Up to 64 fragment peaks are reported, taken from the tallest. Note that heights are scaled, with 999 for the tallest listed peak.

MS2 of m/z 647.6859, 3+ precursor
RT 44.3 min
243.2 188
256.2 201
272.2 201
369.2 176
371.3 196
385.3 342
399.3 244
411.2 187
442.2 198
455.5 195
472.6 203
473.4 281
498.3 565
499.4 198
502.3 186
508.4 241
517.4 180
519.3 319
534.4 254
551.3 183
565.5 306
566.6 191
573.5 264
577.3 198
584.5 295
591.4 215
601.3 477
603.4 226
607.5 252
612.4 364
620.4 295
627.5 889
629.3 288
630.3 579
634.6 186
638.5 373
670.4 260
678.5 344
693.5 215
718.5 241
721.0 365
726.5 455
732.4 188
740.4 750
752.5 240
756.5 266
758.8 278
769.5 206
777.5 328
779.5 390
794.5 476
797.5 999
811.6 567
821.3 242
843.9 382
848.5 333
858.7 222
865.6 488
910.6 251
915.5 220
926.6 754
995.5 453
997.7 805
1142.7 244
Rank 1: no peptide assigned
Observed mass: 1940.036 Da

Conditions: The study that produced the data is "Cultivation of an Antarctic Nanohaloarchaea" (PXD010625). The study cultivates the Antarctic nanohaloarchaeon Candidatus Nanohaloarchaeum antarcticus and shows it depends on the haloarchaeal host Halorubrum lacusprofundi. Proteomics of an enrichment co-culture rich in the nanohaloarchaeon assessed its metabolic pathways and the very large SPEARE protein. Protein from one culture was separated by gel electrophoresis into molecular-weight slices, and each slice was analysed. Recorded for this sample: run type: fraction series; organism: Candidatus Nanohaloarchaeum antarcticus with Halorubrum lacusprofundi (enrichment co-culture); material: cells (whole cell protein extract); extract: SDS-PAGE gel slice, in-gel trypsin digest; fraction: gel slice 52-95 kDa. The peptides result from digestion with trypsin. Measured on Orbitrap Fusion Lumos. Fragment tolerance: 0.5 m/z.